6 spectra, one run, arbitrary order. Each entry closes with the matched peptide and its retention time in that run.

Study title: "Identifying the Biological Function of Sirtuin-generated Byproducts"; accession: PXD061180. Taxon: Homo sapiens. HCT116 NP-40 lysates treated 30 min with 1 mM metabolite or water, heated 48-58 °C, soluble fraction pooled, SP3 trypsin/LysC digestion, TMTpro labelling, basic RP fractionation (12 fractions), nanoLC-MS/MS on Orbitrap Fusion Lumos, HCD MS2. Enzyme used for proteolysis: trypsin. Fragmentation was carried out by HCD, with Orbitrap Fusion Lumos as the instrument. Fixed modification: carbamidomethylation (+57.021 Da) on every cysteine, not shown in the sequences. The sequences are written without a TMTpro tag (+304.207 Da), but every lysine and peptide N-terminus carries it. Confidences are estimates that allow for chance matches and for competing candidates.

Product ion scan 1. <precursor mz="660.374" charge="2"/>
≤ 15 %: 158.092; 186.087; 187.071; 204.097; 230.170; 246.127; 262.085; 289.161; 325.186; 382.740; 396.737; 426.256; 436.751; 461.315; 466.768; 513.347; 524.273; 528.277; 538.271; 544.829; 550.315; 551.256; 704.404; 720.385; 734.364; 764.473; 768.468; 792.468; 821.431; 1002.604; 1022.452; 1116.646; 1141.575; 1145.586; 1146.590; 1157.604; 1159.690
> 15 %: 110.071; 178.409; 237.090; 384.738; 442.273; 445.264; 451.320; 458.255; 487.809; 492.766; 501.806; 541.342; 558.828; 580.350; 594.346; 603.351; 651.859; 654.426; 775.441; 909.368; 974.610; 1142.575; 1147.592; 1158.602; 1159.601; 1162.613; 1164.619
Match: RPYAPINAN
Confidence: very high, 98%
Assignments: 186.087 y2-H2O; 187.071 y2-NH3; 204.097 y2; 325.186 internal PIN; 396.737 b4++; 436.751 b5-NH3++; 445.264 b5++; 461.315 b1; 501.806 b6++; 528.277 y5; 541.342 b2-NH3; 550.315 b7-NH3++; 558.828 b7++; 594.346 b8++; 651.859 p-NH3++; 704.404 b3-NH3; 764.473 a4; 775.441 b4-NH3; 792.468 b4; 974.610 a6; 1002.604 b6; 1116.646 b7
Retention time: 14.9 min

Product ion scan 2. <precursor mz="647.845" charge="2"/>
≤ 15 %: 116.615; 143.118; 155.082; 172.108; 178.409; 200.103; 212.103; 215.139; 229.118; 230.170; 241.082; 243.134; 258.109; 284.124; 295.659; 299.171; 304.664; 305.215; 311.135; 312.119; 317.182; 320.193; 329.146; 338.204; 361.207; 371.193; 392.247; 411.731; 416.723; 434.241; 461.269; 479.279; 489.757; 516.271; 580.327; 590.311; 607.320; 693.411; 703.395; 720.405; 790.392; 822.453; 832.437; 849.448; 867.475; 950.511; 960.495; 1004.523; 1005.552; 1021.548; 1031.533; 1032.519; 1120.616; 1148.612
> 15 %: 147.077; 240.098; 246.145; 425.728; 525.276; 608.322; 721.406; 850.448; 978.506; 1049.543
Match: SSEIEQAVQ
Confidence: very high, 99%
Assignments: 147.077 y1; 172.108 internal QA-CO; 200.103 internal QA; 215.139 internal EI-CO; 229.118 y2-NH3; 240.098 internal EQ-H2O; 243.134 internal EI; 246.145 y2; 258.109 internal EQ; 299.171 y3-H2O; 305.215 intact tag; 311.135 internal EQA-H2O; 317.182 y3; 329.146 internal EQA; 371.193 internal IEQ; 392.247 b1; 461.269 b2-H2O; 479.279 b2; 580.327 a3; 590.311 b3-H2O; 608.322 b3; 693.411 a4; 703.395 b4-H2O; 721.406 b4; 822.453 a5; 832.437 b5-H2O; 850.448 b5; 950.511 a6; 960.495 b6-H2O; 978.506 b6; 1021.548 a7; 1031.533 b7-H2O; 1032.519 b7-NH3; 1049.543 b7; 1120.616 a8; 1148.612 b8
Retention time: 18.2 min

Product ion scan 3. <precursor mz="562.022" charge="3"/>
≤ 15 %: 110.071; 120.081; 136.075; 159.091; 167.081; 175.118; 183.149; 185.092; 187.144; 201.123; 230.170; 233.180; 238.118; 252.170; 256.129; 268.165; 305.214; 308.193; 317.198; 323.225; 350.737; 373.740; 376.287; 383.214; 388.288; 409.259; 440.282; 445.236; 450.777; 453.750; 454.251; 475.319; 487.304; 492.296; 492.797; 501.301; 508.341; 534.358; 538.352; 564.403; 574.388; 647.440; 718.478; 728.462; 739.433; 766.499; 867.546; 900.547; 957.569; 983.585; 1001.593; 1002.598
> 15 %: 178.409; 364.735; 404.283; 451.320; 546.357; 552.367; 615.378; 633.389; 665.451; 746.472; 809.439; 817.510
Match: VAASLATTLTK
Confidence: very high, 99%
Assignments: 201.123 internal SL; 305.214 intact tag; 376.287 a1; 404.283 b1; 451.320 y1; 475.319 b2; 534.358 y2-H2O; 546.357 b3; 552.367 y2; 615.378 b4-H2O; 633.389 b4; 647.440 y3-H2O; 665.451 y3; 718.478 a5; 728.462 b5-H2O; 746.472 b5; 766.499 y4; 817.510 b6; 867.546 y5; 900.547 b7-H2O; 1001.593 b8-H2O; 1002.598 b8-H2O isotope
Retention time: 62.7 min

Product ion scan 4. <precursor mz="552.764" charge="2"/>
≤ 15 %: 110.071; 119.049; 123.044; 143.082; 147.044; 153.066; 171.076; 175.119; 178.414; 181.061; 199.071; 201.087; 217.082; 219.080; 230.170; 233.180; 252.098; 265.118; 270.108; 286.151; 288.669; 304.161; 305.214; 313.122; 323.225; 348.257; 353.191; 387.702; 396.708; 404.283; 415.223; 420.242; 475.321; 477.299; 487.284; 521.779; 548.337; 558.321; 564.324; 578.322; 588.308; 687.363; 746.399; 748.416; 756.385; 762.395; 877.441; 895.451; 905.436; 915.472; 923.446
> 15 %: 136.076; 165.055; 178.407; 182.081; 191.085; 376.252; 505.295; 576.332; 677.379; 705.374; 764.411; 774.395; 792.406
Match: AEAESMY
Confidence: very high, 99%
Assignments: 136.076 imm Y; 182.081 y1; 191.085 internal SM-CO; 199.071 internal ES-H2O; 201.087 internal EA; 217.082 internal ES; 219.080 internal SM; 305.214 intact tag; 313.122 y2; 348.257 a1; 376.252 b1; 477.299 a2; 487.284 b2-H2O; 505.295 b2; 548.337 a3; 558.321 b3-H2O; 576.332 b3; 677.379 a4; 687.363 b4-H2O; 705.374 b4; 764.411 a5; 774.395 b5-H2O; 792.406 b5; 895.451 a6; 905.436 b6-H2O; 923.446 b6
Retention time: 16.7 min

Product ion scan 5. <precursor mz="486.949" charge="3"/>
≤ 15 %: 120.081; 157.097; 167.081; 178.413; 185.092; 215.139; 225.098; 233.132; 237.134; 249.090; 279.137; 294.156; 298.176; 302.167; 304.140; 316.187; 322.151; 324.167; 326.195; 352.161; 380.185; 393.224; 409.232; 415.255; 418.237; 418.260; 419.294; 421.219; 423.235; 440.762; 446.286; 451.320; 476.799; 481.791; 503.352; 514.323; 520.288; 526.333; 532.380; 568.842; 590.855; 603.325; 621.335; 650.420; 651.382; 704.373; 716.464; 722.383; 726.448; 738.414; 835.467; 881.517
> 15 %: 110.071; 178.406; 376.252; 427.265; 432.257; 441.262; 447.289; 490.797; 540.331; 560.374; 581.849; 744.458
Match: AALPSHVVTM(+15.99)L
Confidence: very high, 99%
Assignments: 110.071 imm H; 157.097 internal PS-CO; 167.081 internal PS-H2O; 185.092 internal PS; 215.139 y2-CH4SO; 225.098 internal SH; 237.134 internal HV; 249.090 internal TM(+15.99); 279.137 y2; 298.176 internal LPS; 304.140 internal PSH-H2O; 316.187 y3-CH4SO; 322.151 internal PSH; 324.167 internal SHV; 376.252 b1; 380.185 y3; 415.255 y4-CH4SO; 419.294 a2; 421.219 internal PSHV; 423.235 internal SHVV; 432.257 b6-H2O++; 441.262 b6++; 447.289 b2; 481.791 b7-H2O++; 490.797 b7++; 514.323 y5-CH4SO; 520.288 internal PSHVV; 532.380 a3; 540.331 b8++; 560.374 b3; 581.849 b9-H2O++; 590.855 b9++; 621.335 internal PSHVVT; 651.382 y6-CH4SO; 716.464 a5; 726.448 b5-H2O; 738.414 y7-CH4SO; 744.458 b5; 835.467 y8-CH4SO; 881.517 b6
Retention time: 48.2 min

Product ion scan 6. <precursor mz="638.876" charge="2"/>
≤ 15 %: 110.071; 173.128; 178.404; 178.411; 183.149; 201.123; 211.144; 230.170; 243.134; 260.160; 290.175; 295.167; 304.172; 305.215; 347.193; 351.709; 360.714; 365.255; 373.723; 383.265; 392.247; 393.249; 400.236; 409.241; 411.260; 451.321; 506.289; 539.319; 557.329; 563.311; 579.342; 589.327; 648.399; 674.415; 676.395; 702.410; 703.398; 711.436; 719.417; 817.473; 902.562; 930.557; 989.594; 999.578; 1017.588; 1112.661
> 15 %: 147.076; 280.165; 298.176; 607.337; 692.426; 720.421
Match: SNTLPISLQ
Confidence: very high, 99%
Assignments: 147.076 y1; 173.128 internal IS-CO; 183.149 internal LP-CO; 201.123 internal IS; 211.144 internal LP; 243.134 y2-NH3; 260.160 y2; 280.165 internal PIS-H2O; 298.176 internal PIS; 305.215 intact tag; 347.193 y3; 392.247 b1; 411.260 internal LPIS; 506.289 b2; 539.319 y5-H2O; 557.329 y5; 579.342 a3; 589.327 b3-H2O; 607.337 b3; 692.426 a4; 702.410 b4-H2O; 703.398 b4-NH3; 720.421 b4; 817.473 b5; 902.562 a6; 930.557 b6; 989.594 a7; 999.578 b7-H2O; 1017.588 b7; 1112.661 b8-H2O
Retention time: 57.5 min